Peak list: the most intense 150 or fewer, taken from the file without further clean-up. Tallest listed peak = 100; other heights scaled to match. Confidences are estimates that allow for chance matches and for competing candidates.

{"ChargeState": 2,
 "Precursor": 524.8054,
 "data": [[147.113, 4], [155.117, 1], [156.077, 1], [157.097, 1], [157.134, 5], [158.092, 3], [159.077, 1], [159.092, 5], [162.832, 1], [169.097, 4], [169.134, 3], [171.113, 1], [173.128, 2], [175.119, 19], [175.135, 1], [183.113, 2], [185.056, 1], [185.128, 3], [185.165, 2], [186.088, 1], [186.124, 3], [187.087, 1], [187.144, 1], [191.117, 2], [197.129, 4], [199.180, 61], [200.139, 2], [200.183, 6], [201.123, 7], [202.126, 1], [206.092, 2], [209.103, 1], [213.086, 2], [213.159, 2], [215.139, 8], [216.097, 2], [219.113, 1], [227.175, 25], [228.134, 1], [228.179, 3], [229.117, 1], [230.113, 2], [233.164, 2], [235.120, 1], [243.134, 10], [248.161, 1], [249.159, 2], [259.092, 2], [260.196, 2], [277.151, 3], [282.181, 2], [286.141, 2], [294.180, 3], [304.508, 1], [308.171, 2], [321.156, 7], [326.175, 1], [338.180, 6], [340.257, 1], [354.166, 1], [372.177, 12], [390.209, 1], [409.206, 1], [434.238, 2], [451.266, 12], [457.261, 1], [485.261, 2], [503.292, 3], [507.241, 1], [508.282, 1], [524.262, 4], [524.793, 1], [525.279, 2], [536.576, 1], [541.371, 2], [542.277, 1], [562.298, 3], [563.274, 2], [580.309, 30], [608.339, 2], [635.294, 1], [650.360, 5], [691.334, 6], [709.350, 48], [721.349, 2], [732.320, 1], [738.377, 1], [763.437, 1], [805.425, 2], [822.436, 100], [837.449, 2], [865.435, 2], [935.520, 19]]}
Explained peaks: [(175.119, "y1 +R"), (338.180, "y2 +Y"), (451.266, "y3 +I"), (580.309, "y4 +E"), (709.350, "y5 +E"), (822.436, "y6 +L"), (935.520, "y7 +L"), (227.175, "b2 +LL"), (340.257, "b3 +L"), (158.092, "y1-NH3"), (321.156, "y2-NH3"), (434.238, "y3-NH3"), (562.298, "y4-H2O"), (199.180, "a2"), (215.139, "int(LE-CO)"), (243.134, "int(LE)"), (259.092, "int(EE)"), (354.166, "int(LEE-H2O)"), (372.177, "int(LEE)"), (485.261, "int(LLEE)"), (200.183, "a2 13C"), (228.179, "b2 13C")]
Candidate: LLLEEIYR (confidence 99%)
Calculated monoisotopic mass: 1047.5964 Da | Error: -0.2 ppm | Intensity explained: 73% | Protein: RNA 3'-terminal phosphate cyclase-like protein (RCL1, Q9Y2P8) | Neutral mass: 1047.596 Da | Order taken from the database: none

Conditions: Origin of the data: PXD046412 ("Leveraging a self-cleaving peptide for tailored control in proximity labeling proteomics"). The sample comes from Homo sapiens. Sample details: material: cells; extract: streptavidin pull-down of biotinylated proteins. Digestion enzyme: trypsin. The mass spectrometer was Q Exactive HF. Where isotope peaks gave a fragment's charge, it was converted to its singly charged m/z.